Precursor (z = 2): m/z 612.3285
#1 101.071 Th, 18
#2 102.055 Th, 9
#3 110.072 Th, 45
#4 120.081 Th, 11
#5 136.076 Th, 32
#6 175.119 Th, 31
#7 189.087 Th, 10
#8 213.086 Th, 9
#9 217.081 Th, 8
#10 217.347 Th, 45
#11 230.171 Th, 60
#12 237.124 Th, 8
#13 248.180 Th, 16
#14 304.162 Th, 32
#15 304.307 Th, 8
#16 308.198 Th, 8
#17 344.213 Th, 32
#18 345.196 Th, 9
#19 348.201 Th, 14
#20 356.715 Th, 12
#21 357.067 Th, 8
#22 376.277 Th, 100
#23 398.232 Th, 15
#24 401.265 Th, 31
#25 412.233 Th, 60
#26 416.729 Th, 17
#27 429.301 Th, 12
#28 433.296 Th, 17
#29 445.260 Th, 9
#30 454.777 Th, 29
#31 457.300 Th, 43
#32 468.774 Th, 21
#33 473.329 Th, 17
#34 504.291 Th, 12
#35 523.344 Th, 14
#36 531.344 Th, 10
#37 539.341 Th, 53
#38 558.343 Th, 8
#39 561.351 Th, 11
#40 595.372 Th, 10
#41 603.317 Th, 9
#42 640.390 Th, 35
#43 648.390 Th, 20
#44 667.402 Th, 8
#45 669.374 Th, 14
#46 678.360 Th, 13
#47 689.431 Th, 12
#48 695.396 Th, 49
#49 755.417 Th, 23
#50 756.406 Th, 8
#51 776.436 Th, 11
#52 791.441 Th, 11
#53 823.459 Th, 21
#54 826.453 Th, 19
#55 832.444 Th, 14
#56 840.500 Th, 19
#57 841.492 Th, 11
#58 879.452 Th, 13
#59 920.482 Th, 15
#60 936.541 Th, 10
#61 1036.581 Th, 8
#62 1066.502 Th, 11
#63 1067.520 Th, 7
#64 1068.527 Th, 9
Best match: [TMT6plex]-DVFSLEER
P(correct): 90%
Modified residues: a TMT 6/10/11-plex tag on the N-terminus
Elemental formula: C51[13C]4H87N12[15N]O18
Calculated monoisotopic mass: 1222.6397 Da
Error: +2.3 ppm
Explained intensity: 17%
Bonds covered: 5 of 7
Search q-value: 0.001
Species: Rattus norvegicus
Residues the ladder does not order: V2-S4
Peak assignments: 230.171 -> tag ion, 304.162 -> y2, 175.119 -> y1, 920.482 -> b6, 879.452 -> y7, 678.360 -> b4, 791.441 -> b5, 120.081 -> immonium F, 345.196 -> b1, 102.055 -> immonium E, 603.317 -> precursor-18(2+)

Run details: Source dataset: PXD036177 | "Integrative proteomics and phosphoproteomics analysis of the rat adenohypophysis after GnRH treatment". Sample from Rattus norvegicus. The protein sample was treated with trypsin for digestion. Acquired on Q Exactive HF with HCD.